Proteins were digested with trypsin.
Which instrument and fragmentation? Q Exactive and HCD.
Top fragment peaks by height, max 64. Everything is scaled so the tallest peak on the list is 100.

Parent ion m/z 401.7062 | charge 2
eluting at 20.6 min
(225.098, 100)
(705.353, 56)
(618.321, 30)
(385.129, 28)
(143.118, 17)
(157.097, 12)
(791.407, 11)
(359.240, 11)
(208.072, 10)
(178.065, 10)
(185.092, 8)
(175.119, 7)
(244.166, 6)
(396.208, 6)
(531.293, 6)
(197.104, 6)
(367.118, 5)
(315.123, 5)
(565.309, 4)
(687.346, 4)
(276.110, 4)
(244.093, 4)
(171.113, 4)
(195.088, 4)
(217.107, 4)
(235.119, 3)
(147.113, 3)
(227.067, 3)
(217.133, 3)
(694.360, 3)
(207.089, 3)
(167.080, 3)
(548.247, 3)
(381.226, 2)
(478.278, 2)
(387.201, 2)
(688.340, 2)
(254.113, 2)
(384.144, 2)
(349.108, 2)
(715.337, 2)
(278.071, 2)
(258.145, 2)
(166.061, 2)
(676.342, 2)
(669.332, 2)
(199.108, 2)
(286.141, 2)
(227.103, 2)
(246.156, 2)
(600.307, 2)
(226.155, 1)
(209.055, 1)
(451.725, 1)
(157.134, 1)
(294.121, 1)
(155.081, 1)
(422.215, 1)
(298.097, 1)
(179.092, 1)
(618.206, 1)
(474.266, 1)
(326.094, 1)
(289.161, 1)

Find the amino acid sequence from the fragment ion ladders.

With m/z 401.7062 and charge 2+, the precursor has a neutral mass of 801.398 Da.

y-ion series, C-terminus onward, starting at 19.018 (water plus a proton):
y1 175.119: +156.101 = R
y2 246.156: +71.037 = A
y3 359.240: +113.084 = L/I
y4 474.266: +115.026 = D
y5 531.293: +57.027 = G
y6 618.321: +87.028 = S
y7 705.353: +87.032 = S
Remainder from the last y ion to MH+: 97.05 = P

Spectrum assigned to PSSGDLAR (calc. 801.398 Da). The mass differences alone cannot distinguish L from I.

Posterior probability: 99%
Identified fragments: 157.097 = a2, 167.080 = b2-H2O, 175.119 = y1, 185.092 = b2, 246.156 = y2, 254.113 = b3-H2O, 286.141 = int GDL, 359.240 = y3, 474.266 = y4, 531.293 = y5, 600.307 = y6-H2O, 618.321 = y6, 687.346 = y7-H2O, 705.353 = y7